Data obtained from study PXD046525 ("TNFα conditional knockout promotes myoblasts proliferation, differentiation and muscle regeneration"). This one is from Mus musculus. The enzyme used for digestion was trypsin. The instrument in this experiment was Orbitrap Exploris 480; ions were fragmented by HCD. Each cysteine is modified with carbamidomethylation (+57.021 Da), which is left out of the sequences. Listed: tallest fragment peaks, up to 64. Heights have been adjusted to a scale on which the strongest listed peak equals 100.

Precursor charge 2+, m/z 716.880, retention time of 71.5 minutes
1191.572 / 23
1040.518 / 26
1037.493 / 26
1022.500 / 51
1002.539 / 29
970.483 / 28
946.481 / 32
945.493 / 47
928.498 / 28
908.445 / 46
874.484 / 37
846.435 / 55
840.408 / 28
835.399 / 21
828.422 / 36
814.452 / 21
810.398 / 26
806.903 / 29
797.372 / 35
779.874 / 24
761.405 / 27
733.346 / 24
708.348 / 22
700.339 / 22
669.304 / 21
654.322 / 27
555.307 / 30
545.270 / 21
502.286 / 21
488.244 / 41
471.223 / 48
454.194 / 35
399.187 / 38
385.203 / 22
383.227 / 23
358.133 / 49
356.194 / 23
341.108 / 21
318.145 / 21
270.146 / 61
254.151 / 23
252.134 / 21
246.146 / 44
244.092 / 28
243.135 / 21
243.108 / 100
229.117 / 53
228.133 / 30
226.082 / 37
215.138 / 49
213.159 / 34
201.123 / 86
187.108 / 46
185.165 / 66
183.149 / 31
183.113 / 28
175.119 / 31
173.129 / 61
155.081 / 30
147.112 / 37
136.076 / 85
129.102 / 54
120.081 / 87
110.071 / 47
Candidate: VTSLTACLVNQNL
Reliability: almost certain
Close rivals: n/a
PTMs: only the fixed ones; Calculated monoisotopic mass: 1431.7392 Da; Bond coverage: 6 of 12; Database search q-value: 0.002; Protein's organism: Mus musculus; Termini: one end was not made by the enzyme
Peaks accounted for: 246.146 y2+, 488.244 y4+, 201.123 b2+, 502.286 b5+, 733.346 b7+, 846.435 b8+, 945.493 b9+, 228.133 y2-H2O+, 229.117 y2-NH3+, 356.194 y3-H2O+, 471.223 y4-NH3+, 183.113 b2-H2O+, 270.146 b3-H2O+, 383.227 b4-H2O+, 555.307 b6-H2O+, 828.422 b8-H2O+, 173.129 a2+